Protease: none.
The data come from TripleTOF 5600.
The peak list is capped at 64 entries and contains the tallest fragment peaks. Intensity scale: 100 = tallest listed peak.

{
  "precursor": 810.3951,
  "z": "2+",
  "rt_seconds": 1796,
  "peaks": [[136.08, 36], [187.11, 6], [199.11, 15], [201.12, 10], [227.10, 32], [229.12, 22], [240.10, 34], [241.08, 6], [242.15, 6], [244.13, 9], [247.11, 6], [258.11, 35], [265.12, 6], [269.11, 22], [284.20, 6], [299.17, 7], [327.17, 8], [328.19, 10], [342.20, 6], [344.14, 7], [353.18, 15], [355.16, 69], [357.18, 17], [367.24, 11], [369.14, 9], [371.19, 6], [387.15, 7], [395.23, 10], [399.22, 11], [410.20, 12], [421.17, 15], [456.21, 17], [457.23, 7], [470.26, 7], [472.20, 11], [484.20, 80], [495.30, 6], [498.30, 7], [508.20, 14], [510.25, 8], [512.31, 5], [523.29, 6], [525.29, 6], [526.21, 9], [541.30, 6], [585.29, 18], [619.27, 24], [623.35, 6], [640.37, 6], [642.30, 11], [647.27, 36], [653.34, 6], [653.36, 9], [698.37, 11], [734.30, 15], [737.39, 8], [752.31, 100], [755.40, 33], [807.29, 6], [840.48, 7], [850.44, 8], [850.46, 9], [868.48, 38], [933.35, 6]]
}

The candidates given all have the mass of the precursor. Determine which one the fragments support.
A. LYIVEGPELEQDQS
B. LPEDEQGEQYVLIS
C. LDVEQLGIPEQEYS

The peptide is LDVEQLGIPEQEYS (C).

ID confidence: 0.99
Assigned peaks: 201.12 (a2); 229.12 (b2); 269.11 (y2); 284.20 (internal LGI); 299.17 (internal QLG); 328.19 (b3); 344.14 (internal DVE); 353.18 (internal EQL-H2O); 355.16 (internal PEQ); 357.18 (internal VEQ); 369.14 (internal EQE-H2O); 371.19 (internal EQL); 387.15 (internal EQE); 421.17 (internal QEY); 457.23 (b4); 470.26 (internal VEQL); 472.20 (internal DVEQ); 484.20 (internal PEQE); 508.20 (y4-H2O); 526.21 (y4); 585.29 (b5); 647.27 (internal PEQEY); 698.37 (b6); 734.30 (y6-H2O); 737.39 (b7-H2O); 752.31 (y6); 755.40 (b7); 840.48 (a8); 850.46 (b8-H2O); 868.48 (b8)